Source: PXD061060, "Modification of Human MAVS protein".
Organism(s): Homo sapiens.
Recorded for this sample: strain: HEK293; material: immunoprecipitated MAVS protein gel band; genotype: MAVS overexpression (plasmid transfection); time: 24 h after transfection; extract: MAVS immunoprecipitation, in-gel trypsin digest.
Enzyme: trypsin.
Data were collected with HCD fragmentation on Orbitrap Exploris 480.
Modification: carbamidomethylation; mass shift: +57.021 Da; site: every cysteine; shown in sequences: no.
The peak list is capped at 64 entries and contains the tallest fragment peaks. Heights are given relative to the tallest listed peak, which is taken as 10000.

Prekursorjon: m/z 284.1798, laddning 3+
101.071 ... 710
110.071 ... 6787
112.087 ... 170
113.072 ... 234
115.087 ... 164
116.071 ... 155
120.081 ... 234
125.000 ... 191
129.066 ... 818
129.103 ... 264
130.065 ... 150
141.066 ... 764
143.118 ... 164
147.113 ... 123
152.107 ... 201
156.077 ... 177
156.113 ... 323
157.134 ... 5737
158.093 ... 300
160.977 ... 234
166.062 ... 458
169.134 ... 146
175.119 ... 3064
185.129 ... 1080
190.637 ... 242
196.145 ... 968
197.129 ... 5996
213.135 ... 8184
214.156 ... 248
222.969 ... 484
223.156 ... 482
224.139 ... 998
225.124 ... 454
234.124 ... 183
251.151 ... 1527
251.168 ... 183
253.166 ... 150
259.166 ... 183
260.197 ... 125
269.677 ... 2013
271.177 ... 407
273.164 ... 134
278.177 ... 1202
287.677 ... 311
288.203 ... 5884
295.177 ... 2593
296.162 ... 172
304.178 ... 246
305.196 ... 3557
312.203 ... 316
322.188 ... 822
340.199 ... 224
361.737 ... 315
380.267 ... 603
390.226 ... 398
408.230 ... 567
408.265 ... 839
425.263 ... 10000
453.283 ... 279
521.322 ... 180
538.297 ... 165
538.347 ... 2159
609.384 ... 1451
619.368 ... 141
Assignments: y1 +R (175.119); y2 +L (288.203); y3 +H (425.263); y3++ (213.135); y4 +I (538.347); y4++ (269.677); y5 +A (609.384); y5++ (305.196); y6++ +L (361.737); y1-NH3 (158.093); y2-NH3 (271.177); y4-NH3 (521.322); b2-H2O (224.139); b2-NH3 (225.124); b3-H2O (295.177); b3-NH3 (296.162); b4-H2O (408.265); b5-H2O++ (273.164); a1 (101.071); a2 (214.156); p-H2O+++ (278.177); int(LA-CO) (157.134); int(LA) (185.129); int(IH-CO) (223.156); int(IH) (251.151); int(AIH) (322.188); imm(H) (110.071); imm(R-NH3) (112.087)
Candidates: {"QLAIHLR": "99%"}
Modified residues: none
Calculated monoisotopic mass: 849.5185 Da
Precursor error: -1.1 ppm
Protein match: Nucleolar complex protein 2 homolog (NOC2L, Q9Y3T9)
Protein's organism: Homo sapiens
Precursor neutral mass: 849.518 Da
Order taken from the database: none